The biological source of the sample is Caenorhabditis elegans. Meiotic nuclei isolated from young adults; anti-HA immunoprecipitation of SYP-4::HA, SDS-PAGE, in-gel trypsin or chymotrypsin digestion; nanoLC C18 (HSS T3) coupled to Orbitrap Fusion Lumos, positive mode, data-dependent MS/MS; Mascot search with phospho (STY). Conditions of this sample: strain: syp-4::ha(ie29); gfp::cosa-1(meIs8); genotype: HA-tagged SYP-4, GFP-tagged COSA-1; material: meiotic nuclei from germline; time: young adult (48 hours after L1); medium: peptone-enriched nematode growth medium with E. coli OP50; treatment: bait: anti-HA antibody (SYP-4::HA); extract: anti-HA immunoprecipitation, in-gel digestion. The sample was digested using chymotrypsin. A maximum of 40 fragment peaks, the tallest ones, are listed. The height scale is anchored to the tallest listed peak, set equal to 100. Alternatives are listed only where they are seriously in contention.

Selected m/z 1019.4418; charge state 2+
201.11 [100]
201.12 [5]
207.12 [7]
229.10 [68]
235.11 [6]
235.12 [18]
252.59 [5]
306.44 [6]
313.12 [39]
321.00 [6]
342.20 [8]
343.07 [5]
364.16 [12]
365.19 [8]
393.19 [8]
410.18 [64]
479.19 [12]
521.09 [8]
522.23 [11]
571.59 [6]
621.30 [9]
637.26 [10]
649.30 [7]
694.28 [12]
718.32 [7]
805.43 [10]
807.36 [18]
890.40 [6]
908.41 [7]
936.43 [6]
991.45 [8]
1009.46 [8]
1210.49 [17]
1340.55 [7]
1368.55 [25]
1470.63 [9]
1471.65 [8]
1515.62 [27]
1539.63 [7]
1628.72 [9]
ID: ASPHEDGLTTEDDFLPMY (very high)
Formula: C89H128N20O33S | Monoisotopic mass: 2036.8673 Da | Matched intensity: 77% | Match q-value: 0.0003 | Residues whose order the peaks leave open: A1-H4, E11-D13, M17-Y18
Interpreted peaks:
- 201.11: internal-PM-28
- 229.10: internal-PM
- 410.18: y3
- 313.12: y2
- 1515.62: b14
- 1368.55: b13
- 235.12: internal-PH
- 807.36: b8
- 364.16: internal-PHE
- 479.19: internal-PHED
- 694.28: b7
- 522.23: b5
- 637.26: b6
- 393.19: b4
- 991.45: b10-18
- 365.19: a4
- 1009.46: b10
- 908.41: b9
- 649.30: internal-PHEDGL
- 207.12: internal-PH-28
- 890.40: b9-18